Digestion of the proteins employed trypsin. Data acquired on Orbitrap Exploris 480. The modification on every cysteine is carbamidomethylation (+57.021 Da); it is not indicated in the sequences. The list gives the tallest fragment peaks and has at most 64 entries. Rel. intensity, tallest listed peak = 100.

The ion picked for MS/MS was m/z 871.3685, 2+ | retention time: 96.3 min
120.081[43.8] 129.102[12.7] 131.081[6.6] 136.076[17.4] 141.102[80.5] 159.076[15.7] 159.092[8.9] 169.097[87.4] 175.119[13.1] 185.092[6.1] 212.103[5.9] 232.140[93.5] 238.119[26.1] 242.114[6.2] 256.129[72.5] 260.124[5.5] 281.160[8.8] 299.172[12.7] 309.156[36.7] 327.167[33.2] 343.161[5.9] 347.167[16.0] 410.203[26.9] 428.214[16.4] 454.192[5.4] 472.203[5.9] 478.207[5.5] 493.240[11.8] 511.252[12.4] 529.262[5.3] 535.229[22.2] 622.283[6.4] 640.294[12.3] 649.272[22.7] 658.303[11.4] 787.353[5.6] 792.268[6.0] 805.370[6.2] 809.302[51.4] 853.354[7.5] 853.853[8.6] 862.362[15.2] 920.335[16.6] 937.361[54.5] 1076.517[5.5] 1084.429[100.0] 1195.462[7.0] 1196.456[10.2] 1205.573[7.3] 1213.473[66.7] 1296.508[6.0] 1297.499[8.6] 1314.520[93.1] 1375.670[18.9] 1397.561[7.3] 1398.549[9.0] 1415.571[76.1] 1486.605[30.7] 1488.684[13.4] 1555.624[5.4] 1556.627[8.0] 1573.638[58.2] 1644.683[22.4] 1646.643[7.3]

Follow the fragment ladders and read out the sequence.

With a charge of 2+, the precursor at m/z 871.3685 amounts to 1740.722 Da as a neutral molecule.

y series, C-terminal end first, starting from the mass of water plus a proton (19.018):
y1 175.119: +156.101 = R
y2 232.140: +57.021 = G
y3 347.167: +115.027 = D
y4 478.207: +131.040 = M
y5 535.229: +57.022 = G
y6 649.272: +114.043 = N
y7 809.302: +160.030 = C(+57.02)
y8 937.361: +128.059 = Q
y9 1084.429: +147.068 = F
y10 1213.473: +129.044 = E
y11 1314.520: +101.047 = T
y12 1415.571: +101.051 = T
y13 1486.605: +71.034 = A
y14 1573.638: +87.033 = S
y15 1644.683: +71.045 = A
Remaining mass between the last y ion and MH+: 97.05 = P

The b series is read from the N-terminus and starts from a proton (1.007):
b2 169.097: +168.090 = a gap (could be A + P, in either order)
b3 256.129: +87.032 = S
b4 327.167: +71.038 = A
b5 428.214: +101.047 = T
b6 529.262: +101.048 = T
b7 658.303: +129.041 = E
b8 805.370: +147.067 = F

The matching peptide is PASATTEFQCNGMDGR; 1740.720 Da is its calculated mass.

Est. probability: 0.99
Identified fragments: y9 (1084.429) | y2 (232.140) | y11 (1314.520) | b2 (169.097) | a2 (141.102) | y12 (1415.571) | b3 (256.129) | y10 (1213.473) | y14 (1573.638) | y8 (937.361) | y7 (809.302) | immonium F (120.081) | b4-18 (309.156) | b4 (327.167) | y13 (1486.605) | b5-18 (410.203) | b3-18 (238.119) | y6 (649.272) | y15 (1644.683) | y5 (535.229) | y8-17 (920.335) | b5 (428.214) | y3 (347.167) | AS internal (159.076) | p-18^2 (862.362) | y1 (175.119) | a4 (299.172) | b6-18 (511.252) | b7-18 (640.294) | b7 (658.303) | y10-17 (1196.456) | y12-17 (1398.549) | y11-17 (1297.499) | y14-18 M+1 (1556.627) | y12-18 (1397.561) | y10-18 (1195.462) | AS-28 internal (131.081) | SAT-18 internal (242.114) | b8 (805.370) | y11-18 (1296.508) | y4 (478.207) | SAT internal (260.124) | y14-18 (1555.624) | b6 (529.262)